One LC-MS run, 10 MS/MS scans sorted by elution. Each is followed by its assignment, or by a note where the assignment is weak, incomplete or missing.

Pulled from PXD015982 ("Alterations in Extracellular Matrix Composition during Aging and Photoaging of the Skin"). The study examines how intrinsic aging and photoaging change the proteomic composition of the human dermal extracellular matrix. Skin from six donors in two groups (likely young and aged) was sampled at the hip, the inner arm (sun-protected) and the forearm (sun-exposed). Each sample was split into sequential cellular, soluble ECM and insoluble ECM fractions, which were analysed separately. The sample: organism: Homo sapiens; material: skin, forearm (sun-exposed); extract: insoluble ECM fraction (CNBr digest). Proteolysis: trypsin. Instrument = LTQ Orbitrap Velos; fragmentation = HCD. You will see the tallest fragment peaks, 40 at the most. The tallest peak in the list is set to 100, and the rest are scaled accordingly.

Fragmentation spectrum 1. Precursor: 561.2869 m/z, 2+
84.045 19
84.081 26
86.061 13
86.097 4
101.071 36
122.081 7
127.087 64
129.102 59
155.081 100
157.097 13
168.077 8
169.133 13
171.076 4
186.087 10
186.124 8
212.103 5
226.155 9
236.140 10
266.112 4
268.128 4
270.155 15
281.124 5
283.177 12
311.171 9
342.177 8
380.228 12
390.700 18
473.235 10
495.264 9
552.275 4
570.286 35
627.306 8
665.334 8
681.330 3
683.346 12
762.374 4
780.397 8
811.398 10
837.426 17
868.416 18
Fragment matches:
155.08,b(2)
127.09,a(2)
129.10,VG-28 internal
570.29,y(6)
84.08,Imm-K-17
868.42,y(10)
157.10,VG internal
283.18,a(4)
380.23,PPGK internal
236.14,b(3)-18
473.24,y(5)
811.40,y(9)
226.16,a(3)
311.17,b(4)
186.12,GK internal
627.31,y(7)
552.28,b(7)
Assignment: GPVGPSGPPGKDG (probable)
Chemical formula: C48H76N14O17 | Precursor mass error: +7.1 ppm | Bonds covered: 6 of 12

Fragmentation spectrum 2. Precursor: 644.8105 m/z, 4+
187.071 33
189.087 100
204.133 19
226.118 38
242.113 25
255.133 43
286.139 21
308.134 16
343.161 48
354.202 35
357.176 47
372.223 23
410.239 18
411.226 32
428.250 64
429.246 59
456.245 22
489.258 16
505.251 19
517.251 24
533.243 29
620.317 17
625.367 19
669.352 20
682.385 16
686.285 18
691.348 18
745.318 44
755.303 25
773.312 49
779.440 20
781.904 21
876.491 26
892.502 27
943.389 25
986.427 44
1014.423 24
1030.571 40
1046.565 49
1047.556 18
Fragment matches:
429.25,y(5)
1046.57,y(12)
773.31,b(8)
986.43,a(11)
745.32,a(8)
226.12,GAP internal
876.49,y(10)
242.11,P(ox)GA internal
943.39,b(10)
755.30,b(8)-18
1014.42,b(11)
517.25,PGAPGH internal
372.22,y(4)
781.90,y(18)^2+
669.35,y(15)^2+
779.44,y(9)
625.37,y(7)
204.13,y(2)
686.29,b(7)
682.39,y(8)
308.13,GHP(ox) internal
489.26,y(17)^3+
Assignment: GDRGENGSP(ox)GAPGAPGHP(ox)GPPGPVGPAGK (outside chance); else GDRGENGSP(ox)GAPGAP(ox)GHPGPPGPVGPAGK (outside chance)

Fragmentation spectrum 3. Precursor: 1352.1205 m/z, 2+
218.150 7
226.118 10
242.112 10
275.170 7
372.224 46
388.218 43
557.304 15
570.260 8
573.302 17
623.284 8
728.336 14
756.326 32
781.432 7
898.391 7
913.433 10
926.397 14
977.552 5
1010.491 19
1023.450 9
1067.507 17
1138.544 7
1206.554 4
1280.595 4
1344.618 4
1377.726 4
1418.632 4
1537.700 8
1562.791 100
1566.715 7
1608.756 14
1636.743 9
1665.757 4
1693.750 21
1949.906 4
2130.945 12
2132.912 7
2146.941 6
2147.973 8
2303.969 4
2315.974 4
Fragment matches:
372.22,y(4)
756.33,b(8)
1693.75,b(19)
1010.49,y(11)
1067.51,y(12)
557.30,y(6)
728.34,a(8)
926.40,b(10)
242.11,b(3)
226.12,QP internal
913.43,y(10)
1636.74,b(18)
1023.45,b(11)
570.26,b(6)
275.17,y(3)
1138.54,y(13)
218.15,y(2)
2146.94,b(24)
1665.76,a(19)
1418.63,b(16)
Assignment: GAP(ox)GDRGEP(ox)GPP(ox)GPAGFAGPP(ox)GADGQPGAK (outside chance); else GAP(ox)GDRGEP(ox)GPP(ox)GPAGFAGPPGADGQP(ox)GAK (outside chance)

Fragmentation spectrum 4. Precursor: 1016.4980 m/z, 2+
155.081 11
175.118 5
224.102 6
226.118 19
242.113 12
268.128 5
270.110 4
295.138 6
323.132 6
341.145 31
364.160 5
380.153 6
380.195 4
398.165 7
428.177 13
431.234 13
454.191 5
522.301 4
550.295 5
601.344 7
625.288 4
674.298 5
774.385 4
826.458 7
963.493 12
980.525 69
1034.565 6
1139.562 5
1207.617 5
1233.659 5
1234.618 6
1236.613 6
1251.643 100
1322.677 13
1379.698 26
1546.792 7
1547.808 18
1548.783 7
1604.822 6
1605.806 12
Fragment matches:
1251.64,y(13)
341.15,PGAD internal
1379.70,y(15)
226.12,PQ internal
428.18,b(5)
1322.68,y(14)
242.11,b(3)
155.08,PG internal
398.17,PGADG internal
1604.82,y(18)
295.14,b(4)-18
224.10,b(3)-18
1234.62,y(13)-17
550.30,PGPQGI internal
175.12,y(1)
270.11,DGP internal
Assignment: SPGADGPAGAPGTPGPQGISGQR (probable)
Chemical formula: C84H134N28O31 | Precursor mass error: +2.2 ppm | Bonds covered: 6 of 22

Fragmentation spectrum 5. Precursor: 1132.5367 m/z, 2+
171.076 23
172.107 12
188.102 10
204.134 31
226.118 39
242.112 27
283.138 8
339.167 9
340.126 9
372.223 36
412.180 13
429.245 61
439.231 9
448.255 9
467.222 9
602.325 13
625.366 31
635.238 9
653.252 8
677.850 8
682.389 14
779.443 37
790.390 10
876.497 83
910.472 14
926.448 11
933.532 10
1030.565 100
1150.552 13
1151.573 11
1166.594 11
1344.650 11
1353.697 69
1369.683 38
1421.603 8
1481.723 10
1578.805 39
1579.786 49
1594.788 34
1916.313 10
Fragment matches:
1030.57,y(12)
876.50,y(10)
429.25,y(5)
226.12,GPA internal
1578.81,y(18)
779.44,y(9)
372.22,y(4)
625.37,y(7)
204.13,y(2)
242.11,P(ox)GA internal
171.08,P(ox)G internal
682.39,y(8)
910.47,y(21)^2+
412.18,P(ox)GAP(ox)G internal
933.53,y(11)
340.13,b(4)-18
448.26,PPGPV internal
283.14,GPAG internal
Assignment: GENGSP(ox)GAP(ox)GAP(ox)GHPGPPGPVGPAGK (outside chance); else GENGSPGAP(ox)GAP(ox)GHP(ox)GPPGPVGPAGK (outside chance); else GENGSP(ox)GAPGAP(ox)GHP(ox)GPPGPVGPAGK (outside chance)

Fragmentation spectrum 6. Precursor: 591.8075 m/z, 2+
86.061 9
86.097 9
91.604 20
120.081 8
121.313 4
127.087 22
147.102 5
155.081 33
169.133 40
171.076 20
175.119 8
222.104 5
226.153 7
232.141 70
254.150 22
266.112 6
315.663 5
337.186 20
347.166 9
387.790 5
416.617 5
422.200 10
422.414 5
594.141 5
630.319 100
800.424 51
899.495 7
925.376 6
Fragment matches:
630.32,y(6)
232.14,y(2)
800.42,y(8)
155.08,GP internal
127.09,GP-28 internal
254.15,GPV internal
171.08,P(ox)G internal
422.20,b(5)-18
86.10,Imm-L/I
347.17,y(3)
175.12,y(1)
899.50,y(9)
266.11,b(3)-18
315.66,y(6)^2+
Assignment: EGPVGIP(ox)GIDGR (outside chance); else EGPVGLP(ox)GIDGR (outside chance)

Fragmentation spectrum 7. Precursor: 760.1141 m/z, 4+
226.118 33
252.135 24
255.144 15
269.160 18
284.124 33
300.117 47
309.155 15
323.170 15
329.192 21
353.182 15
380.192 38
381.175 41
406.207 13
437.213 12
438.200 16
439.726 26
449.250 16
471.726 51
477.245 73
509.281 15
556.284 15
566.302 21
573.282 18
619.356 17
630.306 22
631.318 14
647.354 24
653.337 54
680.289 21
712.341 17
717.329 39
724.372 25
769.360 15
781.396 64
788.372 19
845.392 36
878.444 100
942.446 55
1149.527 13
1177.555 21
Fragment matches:
942.45,y(10)
471.73,y(10)^2+
845.39,y(9)
329.19,y(3)
788.37,y(8)
255.14,y(2)-17
Assignment: GIPGPPGSPGPQGFQGPPGEPGEPGSSGPMGPR as its M+1 isotope (uncertain)

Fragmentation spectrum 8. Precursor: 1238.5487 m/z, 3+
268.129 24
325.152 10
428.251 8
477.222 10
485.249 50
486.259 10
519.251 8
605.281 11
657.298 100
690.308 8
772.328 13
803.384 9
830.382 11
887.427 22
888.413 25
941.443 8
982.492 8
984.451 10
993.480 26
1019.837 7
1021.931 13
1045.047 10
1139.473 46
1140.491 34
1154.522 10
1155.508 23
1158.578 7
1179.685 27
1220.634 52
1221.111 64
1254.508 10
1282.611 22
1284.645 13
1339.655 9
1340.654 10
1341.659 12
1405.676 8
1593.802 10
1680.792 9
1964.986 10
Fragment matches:
657.30,y(5)
485.25,y(3)
1139.47,y(9)
268.13,GPP(ox) internal
887.43,b(10)
772.33,y(6)
830.38,b(9)
605.28,b(6)
325.15,GPP(ox)G internal
1254.51,y(10)
984.45,b(11)
1154.52,b(13)
477.22,b(5)
1405.68,b(16)
Assignment: GPQGHQGPAGPP(ox)GPPGPP(ox)GPP(ox)GVSGGGYDFGYDGDFYR (outside chance); else GPQGHQGPAGPP(ox)GPP(ox)GPP(ox)GPPGVSGGGYDFGYDGDFYR (outside chance)

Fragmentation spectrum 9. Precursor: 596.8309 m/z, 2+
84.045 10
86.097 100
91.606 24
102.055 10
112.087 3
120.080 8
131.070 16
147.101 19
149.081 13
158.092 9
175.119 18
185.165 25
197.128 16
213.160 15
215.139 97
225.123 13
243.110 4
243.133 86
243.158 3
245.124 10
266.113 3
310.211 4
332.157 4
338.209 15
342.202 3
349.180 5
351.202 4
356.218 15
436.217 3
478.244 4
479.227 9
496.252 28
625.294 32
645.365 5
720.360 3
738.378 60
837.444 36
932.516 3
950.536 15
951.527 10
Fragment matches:
86.10,Imm-L/I
215.14,a(2)
243.13,b(2)
738.38,y(6)
837.44,y(7)
625.29,y(5)
496.25,y(4)
185.17,LV-28 internal
175.12,y(1)
213.16,LV internal
338.21,b(3)-18
950.54,y(8)
356.22,b(3)
225.12,b(2)-18
102.06,a(1)
245.12,y(2)-17
84.05,Imm-E-18
158.09,y(1)-17
479.23,y(4)-17
120.08,Imm-F
349.18,y(3)
332.16,y(3)-17
478.24,y(4)-18
342.20,VIE internal
720.36,y(6)-18
112.09,Imm-R-17
932.52,y(8)-18
Assignment: ELLVIEFSSR (secure)
Chemical formula: C54H89N13O17 | Precursor mass error: -2.3 ppm | Bonds covered: 7 of 9

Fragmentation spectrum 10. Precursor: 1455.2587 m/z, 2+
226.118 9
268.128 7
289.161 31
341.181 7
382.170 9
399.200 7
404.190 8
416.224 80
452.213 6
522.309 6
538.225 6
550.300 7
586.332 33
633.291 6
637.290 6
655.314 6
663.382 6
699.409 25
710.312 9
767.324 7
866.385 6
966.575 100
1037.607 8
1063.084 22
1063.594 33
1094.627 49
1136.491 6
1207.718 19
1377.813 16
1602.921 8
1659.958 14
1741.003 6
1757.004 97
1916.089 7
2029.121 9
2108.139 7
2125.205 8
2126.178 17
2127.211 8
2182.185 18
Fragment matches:
966.58,y(10)
1757.00,y(19)
416.22,y(4)
1094.63,y(12)
586.33,y(6)
1063.59,y(23)^2+ isotope
699.41,y(7)
1063.08,y(23)^2+
1207.72,y(13)
2182.19,y(24)
1377.81,y(15)
1659.96,y(18)
226.12,PQ internal
710.31,b(9)-18
1037.61,y(11)
1602.92,y(17)
2125.21,y(23)
2108.14,y(23)-17
550.30,PGPQGL internal
767.32,b(10)-18
399.20,y(4)-17
268.13,GPP(ox) internal
538.23,b(7)-18
Assignment: GPSGEAGTAGPP(ox)GTPGPQGLLGAPGILGLPGSR (outside chance)